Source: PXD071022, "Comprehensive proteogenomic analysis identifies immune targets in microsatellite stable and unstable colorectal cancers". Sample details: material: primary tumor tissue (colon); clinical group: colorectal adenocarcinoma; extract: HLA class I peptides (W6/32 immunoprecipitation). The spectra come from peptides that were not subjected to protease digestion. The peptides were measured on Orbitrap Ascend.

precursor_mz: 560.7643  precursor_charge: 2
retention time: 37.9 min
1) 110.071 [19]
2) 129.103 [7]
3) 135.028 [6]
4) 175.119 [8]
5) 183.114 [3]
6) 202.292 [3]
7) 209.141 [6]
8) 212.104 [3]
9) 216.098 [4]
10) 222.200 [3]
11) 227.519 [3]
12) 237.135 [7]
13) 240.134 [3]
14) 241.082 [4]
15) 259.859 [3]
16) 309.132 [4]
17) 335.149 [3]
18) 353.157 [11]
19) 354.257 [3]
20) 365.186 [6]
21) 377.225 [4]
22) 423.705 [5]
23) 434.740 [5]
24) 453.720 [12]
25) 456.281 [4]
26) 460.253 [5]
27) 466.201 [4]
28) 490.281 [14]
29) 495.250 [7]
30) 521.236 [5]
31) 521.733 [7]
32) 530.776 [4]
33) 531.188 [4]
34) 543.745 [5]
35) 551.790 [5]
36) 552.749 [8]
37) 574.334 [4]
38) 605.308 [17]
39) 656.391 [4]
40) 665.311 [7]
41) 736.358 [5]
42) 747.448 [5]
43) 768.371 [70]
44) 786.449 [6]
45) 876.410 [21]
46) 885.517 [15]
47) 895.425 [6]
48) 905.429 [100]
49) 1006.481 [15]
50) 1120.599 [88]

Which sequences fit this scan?
NTHYDAIMR
Est. probability: 99%

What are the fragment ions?
110.071 Imm-H, 175.119 y1, 216.098 b2, 335.149 b3-H2O, 353.157 b3, 490.281 y4, 605.308 y5, 768.371 y6, 905.429 y7, 1006.481 y8